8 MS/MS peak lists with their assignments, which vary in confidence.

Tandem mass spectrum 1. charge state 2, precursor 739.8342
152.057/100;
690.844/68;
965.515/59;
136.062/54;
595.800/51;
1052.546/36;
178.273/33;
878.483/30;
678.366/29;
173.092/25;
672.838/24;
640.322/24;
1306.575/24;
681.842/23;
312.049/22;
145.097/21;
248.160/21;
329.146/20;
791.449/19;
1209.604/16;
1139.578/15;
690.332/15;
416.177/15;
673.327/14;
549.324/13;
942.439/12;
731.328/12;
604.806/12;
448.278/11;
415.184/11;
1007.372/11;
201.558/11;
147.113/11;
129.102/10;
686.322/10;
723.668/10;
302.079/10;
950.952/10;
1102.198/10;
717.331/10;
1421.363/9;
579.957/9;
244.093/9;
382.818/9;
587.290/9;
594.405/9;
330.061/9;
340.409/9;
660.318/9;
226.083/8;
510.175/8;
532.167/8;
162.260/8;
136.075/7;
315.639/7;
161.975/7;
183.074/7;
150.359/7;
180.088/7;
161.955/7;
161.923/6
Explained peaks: [(147.113, "y1 +K"), (248.160, "y2 +T"), (448.278, "y4 +TV"), (549.324, "y5 +T"), (678.366, "y6 +E"), (791.449, "y7 +I"), (878.483, "y8 +S"), (965.515, "y9 +S"), (1052.546, "y10 +S"), (1139.578, "y11 +S"), (1306.575, "y12 +S[Phospho]"), (173.092, "b2 +TA"), (129.102, "y1-H2O"), (604.806, "y12-H3PO4^2+"), (640.322, "y13-H3PO4^2+"), (329.146, "b4-H3PO4"), (416.177, "b5-H3PO4"), (145.097, "a2"), (690.844, "precursor-H3PO4^2+"), (731.328, "precursor-NH3^2+")]
Rank 1: TAS[Phospho]SSSSIETTVTK - 90%; or TASS[Phospho]SSSIETTVTK - 5%
The fragments leave the site open.
Formula: C56H100N15O29P
Intensity explained: 43%

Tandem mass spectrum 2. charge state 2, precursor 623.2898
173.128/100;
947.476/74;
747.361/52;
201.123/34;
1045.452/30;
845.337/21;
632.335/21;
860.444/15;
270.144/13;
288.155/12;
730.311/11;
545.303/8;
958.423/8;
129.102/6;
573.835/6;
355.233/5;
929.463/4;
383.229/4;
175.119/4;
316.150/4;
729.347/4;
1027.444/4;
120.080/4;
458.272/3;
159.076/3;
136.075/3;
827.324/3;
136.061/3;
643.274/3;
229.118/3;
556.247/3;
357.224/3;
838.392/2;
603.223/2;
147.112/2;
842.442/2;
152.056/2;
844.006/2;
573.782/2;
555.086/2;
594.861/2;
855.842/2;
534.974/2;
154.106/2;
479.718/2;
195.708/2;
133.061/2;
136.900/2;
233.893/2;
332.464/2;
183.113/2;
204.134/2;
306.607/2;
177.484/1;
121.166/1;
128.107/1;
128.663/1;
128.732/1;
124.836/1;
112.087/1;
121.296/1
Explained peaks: [(175.119, "y1 +R"), (556.247, "y4 +TLS[Phospho]"), (643.274, "y5 +S"), (730.311, "y6 +S"), (845.337, "y7 +D"), (958.423, "y8 +I"), (479.718, "y8^2+"), (1045.452, "y9 +S"), (201.123, "b2 +SI"), (288.155, "b3 +S"), (357.224, "y3-H3PO4"), (458.272, "y4-H3PO4"), (545.303, "y5-H3PO4"), (632.335, "y6-H3PO4"), (747.361, "y7-H3PO4"), (827.324, "y7-H2O"), (860.444, "y8-H3PO4"), (947.476, "y9-H3PO4"), (1027.444, "y9-H2O"), (183.113, "b2-H2O"), (270.144, "b3-H2O"), (383.229, "b4-H2O"), (173.128, "a2"), (229.118, "internal ID"), (316.150, "internal SID"), (112.087, "immonium R-NH3")]
Rank 1: SISIDSSTLS[Phospho]R - 90%; or SISIDSST[Phospho]LSR - 10%
The fragments leave the site open.
Formula: C47H85N14O23P
Intensity explained: 84%

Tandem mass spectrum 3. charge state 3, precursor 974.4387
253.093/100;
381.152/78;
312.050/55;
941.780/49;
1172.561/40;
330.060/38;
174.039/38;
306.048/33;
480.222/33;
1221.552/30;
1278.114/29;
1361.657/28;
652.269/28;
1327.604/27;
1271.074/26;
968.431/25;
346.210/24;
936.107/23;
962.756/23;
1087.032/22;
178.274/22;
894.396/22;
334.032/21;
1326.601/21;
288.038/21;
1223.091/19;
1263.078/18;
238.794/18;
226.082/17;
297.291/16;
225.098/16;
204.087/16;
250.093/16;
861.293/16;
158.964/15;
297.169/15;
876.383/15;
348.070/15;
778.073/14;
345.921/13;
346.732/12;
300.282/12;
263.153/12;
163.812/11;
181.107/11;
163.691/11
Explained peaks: -
Rank 1: no confident match

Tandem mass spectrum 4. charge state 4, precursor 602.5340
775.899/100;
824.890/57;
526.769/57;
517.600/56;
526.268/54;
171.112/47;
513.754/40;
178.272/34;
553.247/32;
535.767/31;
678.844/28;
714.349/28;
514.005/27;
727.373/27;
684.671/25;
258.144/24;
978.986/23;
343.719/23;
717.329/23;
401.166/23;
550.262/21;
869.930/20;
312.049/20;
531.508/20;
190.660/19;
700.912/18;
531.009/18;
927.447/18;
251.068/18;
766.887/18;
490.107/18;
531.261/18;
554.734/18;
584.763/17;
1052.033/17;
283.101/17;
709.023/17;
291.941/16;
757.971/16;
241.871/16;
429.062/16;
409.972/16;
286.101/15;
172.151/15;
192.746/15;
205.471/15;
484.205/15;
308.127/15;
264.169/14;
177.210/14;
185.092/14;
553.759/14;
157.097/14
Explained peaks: -
Rank 1: unknown

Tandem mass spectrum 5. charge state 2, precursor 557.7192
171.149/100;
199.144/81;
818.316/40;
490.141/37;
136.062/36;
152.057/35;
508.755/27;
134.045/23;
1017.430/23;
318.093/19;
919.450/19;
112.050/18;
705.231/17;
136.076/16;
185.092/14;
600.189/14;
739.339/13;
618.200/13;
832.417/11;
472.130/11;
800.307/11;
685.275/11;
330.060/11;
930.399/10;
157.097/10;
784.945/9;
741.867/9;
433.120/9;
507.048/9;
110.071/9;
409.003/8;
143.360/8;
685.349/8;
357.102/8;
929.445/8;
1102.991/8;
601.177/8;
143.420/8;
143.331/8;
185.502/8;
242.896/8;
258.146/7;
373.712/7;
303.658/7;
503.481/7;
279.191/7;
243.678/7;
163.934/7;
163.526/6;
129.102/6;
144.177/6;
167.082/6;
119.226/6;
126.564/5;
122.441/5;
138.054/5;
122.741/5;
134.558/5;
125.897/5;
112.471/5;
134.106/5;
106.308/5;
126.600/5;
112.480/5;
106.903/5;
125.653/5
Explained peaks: [(134.045, "y1 +D"), (199.144, "b2 +VV"), (318.093, "y3-H3PO4"), (433.120, "y4-H3PO4"), (490.141, "y5-H3PO4"), (618.200, "y6-H3PO4"), (705.231, "y7-H3PO4"), (818.316, "y8-H3PO4"), (171.149, "a2")]
Rank 1: VVLSQGDS[Phospho]DD - 80%; or VVLS[Phospho]QGDSDD - 20%
The fragments leave the site open.

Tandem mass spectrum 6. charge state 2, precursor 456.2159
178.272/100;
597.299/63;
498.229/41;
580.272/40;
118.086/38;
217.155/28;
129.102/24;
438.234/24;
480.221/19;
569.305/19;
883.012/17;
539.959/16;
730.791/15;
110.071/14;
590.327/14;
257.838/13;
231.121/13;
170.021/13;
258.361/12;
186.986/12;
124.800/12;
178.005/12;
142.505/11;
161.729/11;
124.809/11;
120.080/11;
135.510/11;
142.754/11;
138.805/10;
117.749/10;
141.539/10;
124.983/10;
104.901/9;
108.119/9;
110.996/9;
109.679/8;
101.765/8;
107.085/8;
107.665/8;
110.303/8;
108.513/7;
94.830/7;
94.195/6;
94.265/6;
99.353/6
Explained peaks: -
Rank 1: no peptide assigned

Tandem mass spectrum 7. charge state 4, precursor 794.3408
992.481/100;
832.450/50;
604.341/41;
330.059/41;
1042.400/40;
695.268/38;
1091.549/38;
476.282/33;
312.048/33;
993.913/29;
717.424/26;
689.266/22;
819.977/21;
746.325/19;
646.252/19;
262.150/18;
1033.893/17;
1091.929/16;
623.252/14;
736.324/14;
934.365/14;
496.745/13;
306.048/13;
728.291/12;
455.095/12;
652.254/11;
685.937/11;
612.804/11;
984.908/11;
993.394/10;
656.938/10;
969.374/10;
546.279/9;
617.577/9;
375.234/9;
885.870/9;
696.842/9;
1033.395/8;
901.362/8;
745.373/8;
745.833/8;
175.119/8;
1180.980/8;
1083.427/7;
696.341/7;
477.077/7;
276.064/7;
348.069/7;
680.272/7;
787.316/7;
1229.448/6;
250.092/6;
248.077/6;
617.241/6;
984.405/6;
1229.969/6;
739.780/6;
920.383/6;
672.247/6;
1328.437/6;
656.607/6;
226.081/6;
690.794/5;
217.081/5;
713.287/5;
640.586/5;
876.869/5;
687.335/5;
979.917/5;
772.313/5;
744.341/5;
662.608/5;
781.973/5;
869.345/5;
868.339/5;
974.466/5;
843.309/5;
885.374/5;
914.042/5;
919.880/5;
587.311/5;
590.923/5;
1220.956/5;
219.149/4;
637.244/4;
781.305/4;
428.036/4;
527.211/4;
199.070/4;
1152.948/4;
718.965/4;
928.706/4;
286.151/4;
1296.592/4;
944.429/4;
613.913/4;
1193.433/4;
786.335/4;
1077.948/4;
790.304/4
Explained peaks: [(175.119, "y1 +R"), (262.150, "y2 +S"), (375.234, "y3 +I"), (476.282, "y4 +T"), (604.341, "y5 +Q"), (717.424, "y6 +L"), (832.450, "y7 +D"), (992.481, "y8 +C[Carbamidomethyl]"), (496.745, "y8^2+"), (1091.549, "y9 +V"), (546.279, "y9^2+"), (286.151, "b2 +RE"), (739.780, "b12^2+"), (790.304, "b13^2+ +T"), (527.211, "b13^3+"), (934.365, "b16^2+ +SSN"), (652.254, "b17^3+ +S"), (1042.400, "b18^2+ +E"), (695.268, "b18^3+"), (1091.929, "b19^2+ +V"), (728.291, "b19^3+"), (819.977, "b21^3+ +C[Carbamidomethyl]D"), (587.311, "y5-NH3"), (974.466, "y8-H2O"), (690.794, "b12-H3PO4^2+"), (781.305, "b13-H2O^2+"), (868.339, "b15-H2O^2+"), (885.374, "b16-H3PO4^2+"), (969.374, "b17-NH3^2+"), (1033.395, "b18-H2O^2+"), (1033.893, "b18-NH3^2+"), (1083.427, "b19-NH3^2+"), (1220.956, "b21-NH3^2+"), (199.070, "internal TD-H2O"), (217.081, "internal TD"), (276.064, "internal C[Carbamidomethyl]D"), (885.870, "b16-H3PO4^2+ isotope")]
Rank 1: RES[Phospho]QDASTDRHDTSSNSEVC[Carbamidomethyl]DLQTISR - 75%; or RESQDAS[Phospho]TDRHDTSSNSEVC[Carbamidomethyl]DLQTISR - 20%; or RESQDAST[Phospho]DRHDTSSNSEVC[Carbamidomethyl]DLQTISR - 5%
The fragments leave the site open.

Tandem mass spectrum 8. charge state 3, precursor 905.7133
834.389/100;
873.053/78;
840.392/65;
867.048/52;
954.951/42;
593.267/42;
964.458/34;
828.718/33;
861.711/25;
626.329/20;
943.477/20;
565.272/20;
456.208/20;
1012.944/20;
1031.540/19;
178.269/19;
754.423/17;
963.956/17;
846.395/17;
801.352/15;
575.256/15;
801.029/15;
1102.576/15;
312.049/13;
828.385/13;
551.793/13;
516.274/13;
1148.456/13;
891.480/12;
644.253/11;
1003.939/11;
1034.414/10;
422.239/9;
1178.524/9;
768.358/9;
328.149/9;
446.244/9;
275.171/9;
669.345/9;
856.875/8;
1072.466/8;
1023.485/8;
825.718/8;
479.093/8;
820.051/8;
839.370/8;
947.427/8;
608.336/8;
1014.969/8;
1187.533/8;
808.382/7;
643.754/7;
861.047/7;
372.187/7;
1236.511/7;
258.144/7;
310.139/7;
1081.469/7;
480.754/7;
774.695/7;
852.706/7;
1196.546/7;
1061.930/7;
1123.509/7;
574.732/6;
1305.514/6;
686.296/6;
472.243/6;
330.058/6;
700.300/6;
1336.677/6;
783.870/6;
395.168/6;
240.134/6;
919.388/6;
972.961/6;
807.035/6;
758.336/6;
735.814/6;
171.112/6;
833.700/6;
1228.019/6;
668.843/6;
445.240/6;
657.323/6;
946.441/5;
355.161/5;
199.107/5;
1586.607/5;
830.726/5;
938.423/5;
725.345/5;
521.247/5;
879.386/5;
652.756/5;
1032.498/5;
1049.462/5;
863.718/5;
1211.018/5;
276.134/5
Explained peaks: [(275.171, "y2 +QK"), (422.239, "y3 +F"), (626.329, "y5 +GF"), (754.423, "y6 +K"), (891.480, "y7 +H"), (446.244, "y7^2+"), (657.323, "y11^2+"), (1061.930, "y18^2+"), (199.107, "b2 +TP"), (328.149, "b3 +E"), (456.208, "b4 +Q"), (593.267, "b5 +H"), (919.388, "b8 +PND"), (1034.414, "b9 +D"), (1148.456, "b10 +N"), (574.732, "b10^2+"), (1586.607, "b14"), (258.144, "y2-NH3"), (480.754, "y8-H3PO4^2+"), (1031.540, "y9-H3PO4"), (516.274, "y9-H3PO4^2+"), (1102.576, "y10-H3PO4"), (551.793, "y10-H3PO4^2+"), (608.336, "y11-H3PO4^2+"), (1012.944, "y18-H3PO4^2+"), (1081.469, "y19-H3PO4^2+"), (310.139, "b3-H2O"), (575.256, "b5-H2O"), (652.756, "b12-H3PO4^2+"), (171.112, "a2"), (565.272, "a5"), (873.053, "precursor-H3PO4^3+"), (355.161, "internal PEQ"), (395.168, "internal EQH")]
Rank 1: TPEQHPNDDNSS[Phospho]LAAS[Phospho]HKGFFQK - 70%; or TPEQHPNDDNS[Phospho]SLAAS[Phospho]HKGFFQK - 30%
The fragments leave the site open.

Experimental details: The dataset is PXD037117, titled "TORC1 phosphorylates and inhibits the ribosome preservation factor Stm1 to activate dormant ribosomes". Species in the dataset: Saccharomyces cerevisiae and Homo sapiens. Tandem mass spectra were obtained on Orbitrap Fusion Lumos.